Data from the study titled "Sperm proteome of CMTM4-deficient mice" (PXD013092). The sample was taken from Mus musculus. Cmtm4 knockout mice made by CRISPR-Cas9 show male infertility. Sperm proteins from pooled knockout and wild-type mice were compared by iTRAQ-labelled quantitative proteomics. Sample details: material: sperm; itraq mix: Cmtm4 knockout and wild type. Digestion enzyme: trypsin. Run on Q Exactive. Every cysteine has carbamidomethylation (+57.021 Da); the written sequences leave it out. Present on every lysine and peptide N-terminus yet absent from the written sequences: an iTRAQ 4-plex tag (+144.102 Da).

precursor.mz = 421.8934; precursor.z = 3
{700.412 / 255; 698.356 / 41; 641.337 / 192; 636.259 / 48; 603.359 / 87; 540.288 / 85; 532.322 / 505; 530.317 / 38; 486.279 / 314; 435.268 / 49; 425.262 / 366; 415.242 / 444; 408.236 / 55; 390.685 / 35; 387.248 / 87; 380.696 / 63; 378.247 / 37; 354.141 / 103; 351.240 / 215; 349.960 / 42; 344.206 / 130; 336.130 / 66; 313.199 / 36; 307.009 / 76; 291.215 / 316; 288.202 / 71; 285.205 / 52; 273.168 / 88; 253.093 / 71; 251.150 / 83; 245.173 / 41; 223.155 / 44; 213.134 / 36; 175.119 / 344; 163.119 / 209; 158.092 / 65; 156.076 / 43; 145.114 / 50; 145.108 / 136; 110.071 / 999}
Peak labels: 110.071 = immonium H; 145.108 = whole tag; 158.092 = y1-NH3; 175.119 = y1; 213.134 = y3^2+; 223.155 = int HL-CO; 245.173 = a1; 251.150 = int HL; 253.093 = int DH; 273.168 = b1; 288.202 = y2; 336.130 = int HTD-H2O; 344.206 = b2; 354.141 = int HTD; 380.696 = y6-H2O^2+; 387.248 = a3; 408.236 = y3-NH3; 415.242 = b3; 425.262 = y3; 486.279 = b4; 540.288 = y4; 641.337 = y5
Proposed peptides:
* QAAAHTDHLR, probability 99%
Molecular formula: C50[13C]3H86N19[15N]O16
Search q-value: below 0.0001
Protein: MICOS complex subunit Mic60 (Immt, Q8CAQ8)
Protein positions: 485-494
Taxon: Mus musculus
Measured neutral mass: 1262.658 Da
Residues whose order the peaks leave open: none